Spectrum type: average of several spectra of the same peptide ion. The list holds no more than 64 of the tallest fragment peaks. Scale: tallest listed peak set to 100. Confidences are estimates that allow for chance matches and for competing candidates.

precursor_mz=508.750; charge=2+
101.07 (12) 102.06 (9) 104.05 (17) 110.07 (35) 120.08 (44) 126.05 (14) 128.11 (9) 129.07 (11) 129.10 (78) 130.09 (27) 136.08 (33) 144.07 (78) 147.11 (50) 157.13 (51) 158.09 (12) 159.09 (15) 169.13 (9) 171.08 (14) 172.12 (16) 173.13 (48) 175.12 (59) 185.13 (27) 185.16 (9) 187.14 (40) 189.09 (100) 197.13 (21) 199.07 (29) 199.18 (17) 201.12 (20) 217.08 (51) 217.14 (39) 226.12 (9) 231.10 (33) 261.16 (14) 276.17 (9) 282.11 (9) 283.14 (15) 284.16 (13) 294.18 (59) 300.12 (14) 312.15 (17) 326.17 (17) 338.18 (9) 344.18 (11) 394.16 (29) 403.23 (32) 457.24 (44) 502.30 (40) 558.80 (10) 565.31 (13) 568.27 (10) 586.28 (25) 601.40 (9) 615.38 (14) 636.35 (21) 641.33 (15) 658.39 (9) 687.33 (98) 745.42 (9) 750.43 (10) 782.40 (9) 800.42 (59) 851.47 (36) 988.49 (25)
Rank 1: DTLTEYFK (confidence 99%)
PTMs: none | Molecular formula: C47H69N9O16 | Intensity explained: 46%
Peak assignments: y1 147.11, y2 294.18, y3 457.24, y4 586.28, y5 687.33, y6 800.42, b2 217.08, y1-18 129.10, y1-17 130.09, y2-18 276.17, y4-18 568.27, y6-18 782.40, b2-18 199.07, b3-18 312.15, a2 189.09, internal-LTE-18 326.17, internal-LTE 344.18, internal-TEY 394.16, imm E 102.06, imm F 120.08, imm Y 136.08

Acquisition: Species of origin: Escherichia coli. Spectra were acquired by HCD fragmentation.